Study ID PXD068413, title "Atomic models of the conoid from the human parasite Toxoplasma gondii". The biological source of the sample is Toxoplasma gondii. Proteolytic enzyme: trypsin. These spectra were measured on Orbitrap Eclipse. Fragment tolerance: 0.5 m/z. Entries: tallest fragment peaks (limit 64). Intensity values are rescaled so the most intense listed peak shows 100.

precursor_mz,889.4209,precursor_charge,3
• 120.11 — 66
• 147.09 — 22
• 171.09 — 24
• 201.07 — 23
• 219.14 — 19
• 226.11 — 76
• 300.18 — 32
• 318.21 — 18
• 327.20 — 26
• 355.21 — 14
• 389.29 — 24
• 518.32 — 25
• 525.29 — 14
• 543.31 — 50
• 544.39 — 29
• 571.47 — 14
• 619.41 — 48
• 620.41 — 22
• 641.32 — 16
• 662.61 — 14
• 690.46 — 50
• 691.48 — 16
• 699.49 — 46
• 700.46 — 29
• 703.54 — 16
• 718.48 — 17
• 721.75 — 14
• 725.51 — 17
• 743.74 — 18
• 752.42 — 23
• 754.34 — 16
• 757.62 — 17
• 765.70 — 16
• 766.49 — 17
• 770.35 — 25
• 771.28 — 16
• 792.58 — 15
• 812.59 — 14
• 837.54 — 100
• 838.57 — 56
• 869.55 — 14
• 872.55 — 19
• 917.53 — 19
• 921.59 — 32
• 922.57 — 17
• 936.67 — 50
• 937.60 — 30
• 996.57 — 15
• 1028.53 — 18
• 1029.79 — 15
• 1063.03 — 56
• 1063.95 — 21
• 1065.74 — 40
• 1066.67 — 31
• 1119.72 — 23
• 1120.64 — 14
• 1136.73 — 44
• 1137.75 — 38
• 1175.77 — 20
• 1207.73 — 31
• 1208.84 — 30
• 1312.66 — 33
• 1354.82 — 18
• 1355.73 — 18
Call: STEPQPGGDINSEFAAEVFATEIEK
P(correct): 99%
Modified residues: none | Precursor error: +0.5 ppm | Matched intensity: 57% | Bonds covered: 15 of 24 | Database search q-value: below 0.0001 | Source protein: Transmembrane protein (TGME49_267740, S8EYU6) | Position in protein: 257-281 | Residues the ladder does not order: S1-E3, P4-Q5, P6-G8, I10-E13, I23-E24
Fragment assignments: 147.09 y1, 389.29 y3, 518.32 y4, 619.41 y5, 690.46 y6, 837.54 y7, 936.67 y8, 1065.74 y9, 1136.73 y10, 1207.73 y11, 1354.82 y12, 318.21 b3, 543.31 b5, 754.34 b8, 869.55 b9, 1312.66 b13, 1119.72 y10-NH3, 171.09 b2-H2O, 300.18 b3-H2O, 525.29 b5-H2O, 792.58 b16-H2O++, 120.11 F immonium, 620.41 y5 13C, 691.48 y6 13C, 838.57 y7 13C, 937.60 y8 13C, 1066.67 y9 13C, 1120.64 y10-NH3 13C, 1137.75 y10 13C, 1208.84 y11 13C, 1355.73 y12 13C